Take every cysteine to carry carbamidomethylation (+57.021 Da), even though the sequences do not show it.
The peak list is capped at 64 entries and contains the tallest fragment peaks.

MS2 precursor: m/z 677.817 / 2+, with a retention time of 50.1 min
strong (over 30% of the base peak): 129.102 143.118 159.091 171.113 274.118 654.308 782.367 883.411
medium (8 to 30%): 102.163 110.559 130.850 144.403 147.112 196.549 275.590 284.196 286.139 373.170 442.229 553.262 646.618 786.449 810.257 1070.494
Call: VADWTGATYQDK
Confidence: 0.99
Runners-up: none in contention
Formula: C60H87N15O21; Theoretical neutral mass: 1353.6201 Da; Intensity explained: 64%; Backbone bonds with an ion: 7 of 11; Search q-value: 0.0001; Protein: Eukaryotic translation initiation factor 3 subunit D (EIF3D, A0A671Z0K2); Position in protein: 42-53; Species: Sparus aurata; Order taken from the database: V1-A2, G6-A7, Y9-D11
Annotated peaks: 129.102 -> y1-H2O; 143.118 -> a2; 147.112 -> y1; 159.091 -> W immonium; 171.113 -> b2; 286.139 -> b3; 373.170 -> y3-NH3; 553.262 -> y4; 654.308 -> y5; 782.367 -> y7; 883.411 -> y8

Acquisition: The origin of the sample is Sparus aurata. Digestion enzyme: trypsin. Source instrument: Q Exactive.